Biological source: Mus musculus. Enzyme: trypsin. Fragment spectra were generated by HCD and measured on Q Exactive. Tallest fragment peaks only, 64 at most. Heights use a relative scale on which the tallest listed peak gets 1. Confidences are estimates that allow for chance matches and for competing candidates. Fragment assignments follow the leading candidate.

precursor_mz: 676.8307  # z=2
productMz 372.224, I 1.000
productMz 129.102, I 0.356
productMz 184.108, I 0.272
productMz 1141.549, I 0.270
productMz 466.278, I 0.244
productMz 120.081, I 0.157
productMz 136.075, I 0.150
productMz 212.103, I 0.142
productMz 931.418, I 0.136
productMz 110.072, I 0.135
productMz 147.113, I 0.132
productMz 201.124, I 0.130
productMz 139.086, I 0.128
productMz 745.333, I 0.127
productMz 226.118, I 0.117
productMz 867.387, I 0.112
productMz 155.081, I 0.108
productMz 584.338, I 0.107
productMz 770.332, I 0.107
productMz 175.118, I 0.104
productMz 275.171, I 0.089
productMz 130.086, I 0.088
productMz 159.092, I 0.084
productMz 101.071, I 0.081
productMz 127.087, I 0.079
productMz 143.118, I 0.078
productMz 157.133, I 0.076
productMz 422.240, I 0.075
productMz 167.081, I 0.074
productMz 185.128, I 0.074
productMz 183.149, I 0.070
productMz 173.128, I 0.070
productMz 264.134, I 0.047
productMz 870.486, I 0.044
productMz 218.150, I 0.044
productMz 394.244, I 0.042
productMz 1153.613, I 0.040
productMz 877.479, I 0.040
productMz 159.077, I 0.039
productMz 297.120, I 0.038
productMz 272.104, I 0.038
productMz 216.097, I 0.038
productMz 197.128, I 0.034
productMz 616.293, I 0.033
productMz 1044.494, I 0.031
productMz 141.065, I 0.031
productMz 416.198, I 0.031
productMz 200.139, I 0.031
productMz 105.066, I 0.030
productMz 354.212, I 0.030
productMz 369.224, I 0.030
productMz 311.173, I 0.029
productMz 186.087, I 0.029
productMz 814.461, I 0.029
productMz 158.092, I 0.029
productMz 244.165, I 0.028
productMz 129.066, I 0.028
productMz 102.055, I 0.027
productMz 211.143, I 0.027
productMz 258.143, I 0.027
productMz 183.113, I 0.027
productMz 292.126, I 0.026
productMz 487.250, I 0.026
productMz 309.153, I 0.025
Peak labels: 147.113 y1+, 218.150 y2+, 275.171 y3+, 372.224 y4+, 487.250 y5+, 616.293 y6+, 745.333 y7+, 931.418 y8+, 1044.494 y9+, 1141.549 y10+, 212.103 b2+, 309.153 b3+, 422.240 b4+, 129.102 y1-H2O+, 130.086 y1-NH3+, 200.139 y2-H2O+, 201.124 y2-NH3+, 258.143 y3-NH3+, 354.212 y4-H2O+, 184.108 a2+, 394.244 a4+, 101.071 int. GA-CO, 127.087 int. PG-CO, 129.066 int. GA, 155.081 int. PG, 183.149 int. PL-CO, 211.143 int. PL, 226.118 int. PGA, 770.332 int. PLWEED, 102.055 imm. E, 159.092 imm. W
Peptide candidates:
  [+57.0215]-GPPLWEEDPGAK: 0.70